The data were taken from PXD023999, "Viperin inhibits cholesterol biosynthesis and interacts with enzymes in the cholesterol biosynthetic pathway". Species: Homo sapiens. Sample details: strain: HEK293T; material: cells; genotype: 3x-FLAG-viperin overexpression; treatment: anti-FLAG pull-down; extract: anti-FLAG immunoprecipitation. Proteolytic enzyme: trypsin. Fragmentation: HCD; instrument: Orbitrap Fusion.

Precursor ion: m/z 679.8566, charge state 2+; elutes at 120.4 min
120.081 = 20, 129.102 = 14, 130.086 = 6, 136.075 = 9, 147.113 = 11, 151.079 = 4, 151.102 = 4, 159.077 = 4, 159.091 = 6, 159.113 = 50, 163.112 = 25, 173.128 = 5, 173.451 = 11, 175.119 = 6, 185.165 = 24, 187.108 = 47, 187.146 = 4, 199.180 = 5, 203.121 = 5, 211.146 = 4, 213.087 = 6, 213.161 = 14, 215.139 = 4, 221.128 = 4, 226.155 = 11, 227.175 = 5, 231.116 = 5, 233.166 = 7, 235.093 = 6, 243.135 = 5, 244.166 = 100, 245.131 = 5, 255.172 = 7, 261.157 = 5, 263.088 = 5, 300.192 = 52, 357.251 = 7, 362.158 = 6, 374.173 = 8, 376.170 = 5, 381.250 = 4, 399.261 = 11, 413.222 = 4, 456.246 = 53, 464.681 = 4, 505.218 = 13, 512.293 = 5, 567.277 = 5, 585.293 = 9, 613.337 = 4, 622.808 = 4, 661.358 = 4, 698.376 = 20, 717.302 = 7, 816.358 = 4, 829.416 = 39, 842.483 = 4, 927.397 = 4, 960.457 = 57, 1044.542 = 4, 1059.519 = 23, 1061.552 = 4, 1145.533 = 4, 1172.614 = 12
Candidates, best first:
  SVLVMMLEPDPK	0.99
Elemental formula: C60H103N13O18S2 | Monoisotopic mass: 1357.6985 Da | Error: +0.1 ppm | Intensity explained: 77% | Species: Homo sapiens
Peak assignments: y1-H2O (129.102) | y1-NH3 (130.086) | y1 (147.113) | a2 (159.113) | internal-VL-CO (185.165) | b2 (187.108) | internal-VM-CO (203.121) | internal-PD (213.087) | internal-VL (213.161) | internal-LE-CO (215.139) | y2-H2O (226.155) | internal-VM (231.116) | internal-MM-CO (235.093) | internal-LE (243.135) | y2 (244.166) | internal-ML (245.131) | internal-MM (263.088) | b3 (300.192) | internal-VMM (362.158) | internal-MLE (374.173) | internal-MML (376.170) | b4-H2O (381.250) | b4 (399.261) | y4 (456.246) | internal-MMLE (505.218) | b5-H2O (512.293) | y5-H2O (567.277) | y5 (585.293) | y6 (698.376) | y7 (829.416) | y8 (960.457) | y9 (1059.519) | y10 (1172.614)